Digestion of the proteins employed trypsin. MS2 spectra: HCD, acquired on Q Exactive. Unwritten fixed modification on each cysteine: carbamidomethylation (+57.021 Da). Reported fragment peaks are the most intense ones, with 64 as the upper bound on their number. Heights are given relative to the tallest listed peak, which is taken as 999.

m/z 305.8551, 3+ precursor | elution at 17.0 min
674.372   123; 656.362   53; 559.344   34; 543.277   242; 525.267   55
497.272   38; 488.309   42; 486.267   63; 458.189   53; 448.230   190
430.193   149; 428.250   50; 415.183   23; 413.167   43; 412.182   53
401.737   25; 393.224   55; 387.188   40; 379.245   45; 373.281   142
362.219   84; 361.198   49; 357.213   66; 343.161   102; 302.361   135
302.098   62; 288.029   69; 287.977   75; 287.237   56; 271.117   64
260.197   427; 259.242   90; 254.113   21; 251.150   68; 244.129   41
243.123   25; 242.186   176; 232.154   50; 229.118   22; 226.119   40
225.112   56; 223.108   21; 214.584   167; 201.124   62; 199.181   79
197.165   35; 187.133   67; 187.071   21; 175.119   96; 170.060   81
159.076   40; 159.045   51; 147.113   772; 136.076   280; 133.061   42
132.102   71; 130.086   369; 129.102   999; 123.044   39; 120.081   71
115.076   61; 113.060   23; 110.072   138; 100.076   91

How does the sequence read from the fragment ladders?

With m/z 305.8551 and charge 3+, the precursor has a neutral mass of 914.543 Da.

y ions, from the C-terminus, starting at water plus a proton (19.018):
y1 147.113: +128.095 = K
y2 260.197: +113.084 = L/I
y3 373.281: +113.084 = L/I
y4 488.309: +115.028 = D
y5 559.344: +71.035 = A
y6 674.372: +115.028 = D
What remains between the final y ion and the whole peptide (MH+)? 241.18 = a gap that may be K + L/I (this step gives no order)

b series, N-terminal end first, starting from the mass of a proton (1.007):
b2 242.186: +241.179 = a gap that may be K + L/I (this step gives no order)
b3 357.213: +115.027 = D
b4 428.250: +71.037 = A
b5 543.277: +115.027 = D
b6 656.362: +113.085 = L/I
End of the b ladder to MH+ - H2O: 241.18 = a gap that may be K + L/I (this step gives no order)

These steps get as far as <gap 241.179>DADLLK, leaving the gaps open. I and L are not distinguished.

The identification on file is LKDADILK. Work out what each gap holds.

LK weighs 241.179, for the gap of 241.179.
Peptide mass: 914.544 Da (calculated).

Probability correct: 99%
Peak annotations: 129.102 [y1-H2O]; 130.086 [y1-NH3]; 147.113 [y1]; 242.186 [b2]; 260.197 [y2]; 302.098 [DAD internal]; 357.213 [b3]; 373.281 [y3]; 393.224 [y7-NH3²⁺]; 401.737 [y7²⁺]; 415.183 [DADI internal]; 428.250 [b4]; 430.193 [KDAD internal]; 488.309 [y4]; 525.267 [b5-H2O]; 543.277 [b5]; 559.344 [y5]; 656.362 [b6]; 674.372 [y6]